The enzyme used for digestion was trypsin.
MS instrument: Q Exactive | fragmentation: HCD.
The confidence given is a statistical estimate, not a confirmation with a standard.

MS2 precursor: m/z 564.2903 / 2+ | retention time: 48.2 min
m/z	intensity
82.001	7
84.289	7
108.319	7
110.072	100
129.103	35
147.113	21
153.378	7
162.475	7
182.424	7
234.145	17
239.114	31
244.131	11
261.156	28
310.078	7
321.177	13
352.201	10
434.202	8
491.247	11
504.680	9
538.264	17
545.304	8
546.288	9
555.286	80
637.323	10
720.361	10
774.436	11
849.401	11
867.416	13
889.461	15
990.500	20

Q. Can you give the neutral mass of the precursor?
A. Neutral mass = 2 × (m/z − 1.00728) = 1126.566 Da.

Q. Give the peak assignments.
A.
147.113 → y1 +K
261.156 → y2 +N
491.247 → y4 +TE
352.201 → y6++ +IV
774.436 → y7 +A
889.461 → y8 +D
990.500 → y9 +T
239.114 → b2 +HT
538.264 → b5 +DAI
637.323 → b6 +V
867.416 → b8 +TE
129.103 → y1-H2O
244.131 → y2-NH3
720.361 → b7-H2O
849.401 → b8-H2O
555.286 → parent-H2O++
110.072 → imm. H

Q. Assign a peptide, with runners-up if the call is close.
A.
- HTDAIVTENK (very high)

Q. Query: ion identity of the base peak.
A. The m/z 110.072 peak is imm. H, meaning the immonium ion of histidine.